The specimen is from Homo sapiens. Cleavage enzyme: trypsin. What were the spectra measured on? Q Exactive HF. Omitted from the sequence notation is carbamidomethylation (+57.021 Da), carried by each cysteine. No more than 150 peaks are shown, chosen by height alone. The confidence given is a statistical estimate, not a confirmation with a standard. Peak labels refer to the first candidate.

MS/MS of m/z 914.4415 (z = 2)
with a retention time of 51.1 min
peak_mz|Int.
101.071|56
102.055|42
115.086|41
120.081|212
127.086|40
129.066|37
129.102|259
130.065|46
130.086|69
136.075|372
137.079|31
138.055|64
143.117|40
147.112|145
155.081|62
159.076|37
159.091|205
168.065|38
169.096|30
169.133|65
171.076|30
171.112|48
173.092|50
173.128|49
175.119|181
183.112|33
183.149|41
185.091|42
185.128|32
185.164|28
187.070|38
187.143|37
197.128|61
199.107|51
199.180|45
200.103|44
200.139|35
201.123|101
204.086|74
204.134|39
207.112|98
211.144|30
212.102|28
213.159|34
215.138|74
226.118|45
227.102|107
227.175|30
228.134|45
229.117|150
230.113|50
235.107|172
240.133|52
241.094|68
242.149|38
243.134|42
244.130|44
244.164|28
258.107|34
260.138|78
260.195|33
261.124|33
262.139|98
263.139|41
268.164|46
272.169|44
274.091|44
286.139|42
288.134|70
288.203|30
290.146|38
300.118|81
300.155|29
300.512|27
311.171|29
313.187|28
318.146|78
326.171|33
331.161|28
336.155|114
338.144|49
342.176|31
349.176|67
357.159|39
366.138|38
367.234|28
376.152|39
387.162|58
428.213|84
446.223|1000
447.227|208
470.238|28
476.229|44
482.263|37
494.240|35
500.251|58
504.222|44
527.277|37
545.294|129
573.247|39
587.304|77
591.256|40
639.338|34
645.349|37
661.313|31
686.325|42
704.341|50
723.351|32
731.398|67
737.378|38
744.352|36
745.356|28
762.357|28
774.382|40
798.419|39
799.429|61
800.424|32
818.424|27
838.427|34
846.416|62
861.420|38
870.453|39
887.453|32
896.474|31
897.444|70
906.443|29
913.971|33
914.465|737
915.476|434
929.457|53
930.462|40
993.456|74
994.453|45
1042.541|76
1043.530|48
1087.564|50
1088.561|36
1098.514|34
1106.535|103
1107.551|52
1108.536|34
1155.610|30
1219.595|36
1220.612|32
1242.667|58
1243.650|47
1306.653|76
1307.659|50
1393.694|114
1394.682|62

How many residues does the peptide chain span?
It has 16 residues.

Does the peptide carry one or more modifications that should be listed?
Yes, it has oxidation on M8.

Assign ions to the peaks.
147.112 (y1 +K); 262.139 (y2 +D); 349.176 (y3 +S); 446.223 (y4 +P); 545.294 (y5 +V); 731.398 (y7 +SV); 846.416 (y8 +D); 993.456 (y9 +M(ox)); 1106.535 (y10 +I); 1306.653 (y12 +SI); 235.107 (b2 +YA); 336.155 (b3 +T); 129.102 (y1-H2O); 130.086 (y1-NH3); 244.130 (y2-H2O); 331.161 (y3-H2O); 428.213 (y4-H2O); 527.277 (y5-H2O); 929.457 (y9-CH4SO); 1042.541 (y10-CH4SO); 318.146 (b3-H2O); 504.222 (b4-H2O); 591.256 (b5-H2O); 704.341 (b6-H2O); 1219.595 (b11-CH4SO); 207.112 (a2); 155.081 (int AT-H2O); 169.133 (int VP-CO); 173.092 (int AT); 173.128 (int SI-CO); 183.112 (int SI-H2O); 185.091 (int PS); 197.128 (int VP); 199.180 (int II-CO); 201.123 (int SI); 227.175 (int II); 260.138 (int TW-CO); 261.124 (int IM(ox)); 288.134 (int TW); 300.118 (int PSD); 376.152 (int IM(ox)D); 136.075 (Imm-Y); 159.091 (Imm-W); 137.079 (Imm-Y iso1); 447.227 (y4 iso1); 930.462 (y9-CH4SO iso1); 994.453 (y9 iso1); 1307.659 (y12 iso1)

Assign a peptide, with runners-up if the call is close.
YATWSIIM(ox)DSVVPSDK, secure, 99%

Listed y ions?
y1, y2, y3, y4, y5, y7, y8, y9, y10 and y12.

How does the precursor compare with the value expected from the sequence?
The error is -4.2 ppm, given a calculated m/z of 914.4453.